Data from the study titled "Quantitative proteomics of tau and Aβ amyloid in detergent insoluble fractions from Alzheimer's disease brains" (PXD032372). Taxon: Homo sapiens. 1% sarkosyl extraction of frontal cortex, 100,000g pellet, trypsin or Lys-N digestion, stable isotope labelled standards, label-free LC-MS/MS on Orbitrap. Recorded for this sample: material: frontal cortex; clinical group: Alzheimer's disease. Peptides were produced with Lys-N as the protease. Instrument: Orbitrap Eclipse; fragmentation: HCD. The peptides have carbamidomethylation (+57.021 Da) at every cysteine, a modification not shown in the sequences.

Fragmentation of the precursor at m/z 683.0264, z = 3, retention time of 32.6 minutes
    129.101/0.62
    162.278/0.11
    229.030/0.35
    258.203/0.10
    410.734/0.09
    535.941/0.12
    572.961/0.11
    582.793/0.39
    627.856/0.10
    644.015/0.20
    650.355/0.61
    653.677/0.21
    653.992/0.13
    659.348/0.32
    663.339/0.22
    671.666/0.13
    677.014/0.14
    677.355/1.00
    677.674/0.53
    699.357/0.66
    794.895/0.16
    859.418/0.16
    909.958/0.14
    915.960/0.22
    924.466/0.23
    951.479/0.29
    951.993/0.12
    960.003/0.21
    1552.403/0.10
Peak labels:
precursor-NH3+++ 677.36
b12++ 699.36
y5 650.36
y9++ 582.79
y16-NH3++ 951.48
y15++ 924.47
y15-NH3++ 915.96
y16++ 960.00
y14-NH3++ 859.42
y13-NH3++ 794.90
precursor-H2O+++ 677.01
First choice: KAIEVGRENREDYRQIA (fairly confident)
Molecular formula: C86H143N29O29
Calculated mass: 2046.0606 Da
Precursor mass error: -1.6 ppm
Intensity explained: 53%
Bonds covered: 4 of 16
Source protein: Stress-induced-phosphoprotein 1 (STIP1, P31948)
Position in protein: 284-300
Protein's organism: Homo sapiens
Measured neutral mass: 2046.057 Da